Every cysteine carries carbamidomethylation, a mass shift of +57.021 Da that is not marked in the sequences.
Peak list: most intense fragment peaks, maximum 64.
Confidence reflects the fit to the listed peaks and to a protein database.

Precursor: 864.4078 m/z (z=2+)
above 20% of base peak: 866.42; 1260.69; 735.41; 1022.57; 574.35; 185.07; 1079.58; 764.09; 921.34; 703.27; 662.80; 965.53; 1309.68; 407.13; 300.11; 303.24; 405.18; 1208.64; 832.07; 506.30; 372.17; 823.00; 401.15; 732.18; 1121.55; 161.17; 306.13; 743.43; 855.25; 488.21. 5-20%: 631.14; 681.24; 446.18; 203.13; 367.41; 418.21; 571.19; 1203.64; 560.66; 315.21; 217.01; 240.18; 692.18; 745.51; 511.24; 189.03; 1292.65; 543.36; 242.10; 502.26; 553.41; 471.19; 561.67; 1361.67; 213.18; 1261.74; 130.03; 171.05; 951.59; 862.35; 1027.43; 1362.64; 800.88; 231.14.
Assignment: TSETTENVYEGVDRK
Probability: 99%
Explained intensity: 35%
Source protein: Catalase-peroxidase 2 (katG2, A0QXX7)
Organism: Mycolicibacterium smegmatis
Neutral mass: 1726.801 Da
Order taken from the database: T1-S2, E3-T4, G11-V12, R14-K15
Assignments:
- y2 +RK, 303.24
- y3 +D, 418.21
- y5 +GV, 574.35
- y6 +E, 703.27
- y7 +Y, 866.42
- y8 +V, 965.53
- y9 +N, 1079.58
- y10 +E, 1208.64
- y11 +T, 1309.68
- b2 +TS, 189.03
- b8, 862.35
- y1-NH3, 130.03
- b2-H2O, 171.05
- b3-H2O, 300.11
- b4-H2O, 401.15
- b5-H2O, 502.26
- a2, 161.17
- y11-NH3 or b12-H2O, 1292.65
- precursor-H2O++, 855.25

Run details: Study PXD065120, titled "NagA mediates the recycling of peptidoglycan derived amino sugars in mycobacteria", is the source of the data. Derived from Mycolicibacterium smegmatis. Proteins were proteolysed with trypsin. Measured on Orbitrap Fusion. Expect fragment mass errors of up to 0.5 m/z.